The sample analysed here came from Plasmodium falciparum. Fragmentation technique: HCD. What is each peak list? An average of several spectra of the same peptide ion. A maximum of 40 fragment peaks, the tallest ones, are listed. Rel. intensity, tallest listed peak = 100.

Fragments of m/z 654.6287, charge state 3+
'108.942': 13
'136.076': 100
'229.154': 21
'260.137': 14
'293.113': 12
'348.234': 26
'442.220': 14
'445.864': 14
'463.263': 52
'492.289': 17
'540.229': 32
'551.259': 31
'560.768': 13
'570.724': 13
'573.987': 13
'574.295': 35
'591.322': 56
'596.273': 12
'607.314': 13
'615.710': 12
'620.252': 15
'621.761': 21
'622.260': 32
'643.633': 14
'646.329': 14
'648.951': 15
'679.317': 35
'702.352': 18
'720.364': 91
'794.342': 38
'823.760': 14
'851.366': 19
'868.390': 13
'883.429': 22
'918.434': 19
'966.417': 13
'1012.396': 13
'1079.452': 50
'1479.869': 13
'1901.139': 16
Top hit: (+144.10)-NYEQDGNNYEQDGK(+144.10)
Assignment confidence: 99%
Modified residues: an iTRAQ 4-plex tag on the N-terminus and an iTRAQ 4-plex tag on K14
Molecular formula: C76[13C]6H120N22[15N]2O32
Calculated mass: 1960.8642 Da
Matched intensity: 61%
Backbone bonds with an ion: 9 of 13
Residues the ladder does not order: N1-E3, G13-K14
Peak assignments: 136.076 immonium Y, 293.113 internal YE, 348.234 y2+, 442.220 y6++, 463.263 y3+, 551.259 b3+, 574.295 y4-NH3+, 591.322 y4+, 648.951 prec-NH3+++, 679.317 b4+, 702.352 y5-H2O+, 720.364 y5+, 794.342 b5+, 851.366 b6+, 883.429 y6+, 1079.452 b8+